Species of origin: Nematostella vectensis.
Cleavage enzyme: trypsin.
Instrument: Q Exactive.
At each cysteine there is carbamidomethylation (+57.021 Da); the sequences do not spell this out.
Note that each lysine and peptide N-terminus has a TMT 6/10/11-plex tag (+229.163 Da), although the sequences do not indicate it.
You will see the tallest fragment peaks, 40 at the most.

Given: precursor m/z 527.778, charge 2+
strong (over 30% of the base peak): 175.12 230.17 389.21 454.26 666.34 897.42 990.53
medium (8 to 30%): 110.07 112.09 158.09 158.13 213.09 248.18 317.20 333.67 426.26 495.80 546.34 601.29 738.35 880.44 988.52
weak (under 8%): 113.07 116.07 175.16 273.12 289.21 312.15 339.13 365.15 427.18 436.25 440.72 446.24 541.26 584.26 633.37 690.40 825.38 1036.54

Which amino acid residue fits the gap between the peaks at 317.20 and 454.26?
The gap equals 137.06 and corresponds to histidine (H), which has a residue mass of 137.06.

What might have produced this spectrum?
SHPDVDR (confidence 90%)

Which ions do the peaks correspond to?
imm. H	110.07
imm. R-NH3	112.09
y1-NH3	158.09
y1	175.12
internal PD	213.09
tag ion	230.17
y2-NH3	273.12
a1	289.21
internal PDV	312.15
b1	317.20
b4^2+	333.67
y3	389.21
a2	426.26
internal PDVD	427.18
b2-H2O	436.25
b6^2+	440.72
b2	454.26
y5-NH3	584.26
y5	601.29
b4	666.34
y6	738.35
b6	880.44

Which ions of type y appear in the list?
y1, y3, y5 and y6.

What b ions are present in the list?
b1, b2, b4 and b6.